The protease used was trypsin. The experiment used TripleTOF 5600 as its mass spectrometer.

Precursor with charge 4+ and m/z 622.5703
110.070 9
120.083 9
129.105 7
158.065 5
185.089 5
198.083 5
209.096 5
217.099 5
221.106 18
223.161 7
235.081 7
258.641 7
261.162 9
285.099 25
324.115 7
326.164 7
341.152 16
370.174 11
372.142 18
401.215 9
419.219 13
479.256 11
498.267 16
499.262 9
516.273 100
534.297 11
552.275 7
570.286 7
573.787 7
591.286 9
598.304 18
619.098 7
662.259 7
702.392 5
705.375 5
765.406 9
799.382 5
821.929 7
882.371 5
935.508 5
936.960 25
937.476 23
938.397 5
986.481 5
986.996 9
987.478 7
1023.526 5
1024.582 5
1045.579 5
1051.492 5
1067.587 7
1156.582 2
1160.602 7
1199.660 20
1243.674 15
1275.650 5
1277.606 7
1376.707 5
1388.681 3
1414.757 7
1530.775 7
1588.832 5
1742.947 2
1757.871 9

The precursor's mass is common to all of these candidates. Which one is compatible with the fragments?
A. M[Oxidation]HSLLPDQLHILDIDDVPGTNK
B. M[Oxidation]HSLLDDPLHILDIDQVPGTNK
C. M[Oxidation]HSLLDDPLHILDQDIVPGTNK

Candidate A.

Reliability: 99%
Ion assignments: 516.27 y5, 936.96 b16++, 285.10 b2, 937.48 b16++ iso1, 372.14 b3, 221.11 b2-CH4SO, 598.30 b5, 498.27 y5-H2O, 419.22 y4, 370.17 internal PGTN, 479.26 internal HILD, 534.30 b5-CH4SO, 591.29 internal PDQLH, 110.07 immonium H, 261.16 y2, 401.22 y4-H2O, 499.26 y5-NH3, 765.41 b13++, 987.00 b17++ iso1, 1757.87 b15, 1414.76 b12, 129.11 y1-H2O, 258.64 y5++, 326.16 internal LPD, 821.93 b14++, 938.40 b8, 986.48 b17++, 1023.53 a9, 1051.49 b9